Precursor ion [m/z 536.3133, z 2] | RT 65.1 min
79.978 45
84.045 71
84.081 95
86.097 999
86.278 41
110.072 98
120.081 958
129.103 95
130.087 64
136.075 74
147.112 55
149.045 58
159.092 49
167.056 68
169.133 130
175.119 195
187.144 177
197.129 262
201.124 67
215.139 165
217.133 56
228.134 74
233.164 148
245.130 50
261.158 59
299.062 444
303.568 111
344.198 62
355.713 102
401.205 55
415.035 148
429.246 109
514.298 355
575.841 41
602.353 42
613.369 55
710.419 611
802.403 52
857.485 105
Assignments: 84.045 = imm E-H2O | 86.097 = imm L/I | 120.081 = imm F | 175.119 = y1 | 187.144 = a2 | 197.129 = b2-H2O | 215.139 = b2 | 217.133 = internal-FP-CO | 245.130 = internal-FP | 344.198 = b3-H2O | 355.713 = y6++ | 429.246 = y7++ | 514.298 = y4 | 613.369 = y5 | 710.419 = y6 | 857.485 = y7
Rank 1: LTFPVPLER
Confidence in the match: very strong, 99%
Mods: none
Chemical formula: C51H82N12O13
Theoretical neutral mass: 1070.6124 Da
Precursor mass error: -0.4 ppm
From protein: Phosphatidylinositol transfer protein membrane associated 1 (PITPNM1, A0AAA9TJJ3)
Residues: 1009-1017

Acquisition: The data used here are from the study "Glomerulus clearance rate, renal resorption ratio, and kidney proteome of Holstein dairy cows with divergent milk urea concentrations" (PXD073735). Derived from Bos taurus. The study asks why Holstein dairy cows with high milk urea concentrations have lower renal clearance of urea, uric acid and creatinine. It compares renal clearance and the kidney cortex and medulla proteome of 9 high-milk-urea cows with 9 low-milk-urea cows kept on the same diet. Experimental condition: strain: German Holstein; material: kidney cortex and medulla; medium: total mixed ration, 15% crude protein. The peptides result from digestion with trypsin. Analysis was carried out on Q Exactive HF.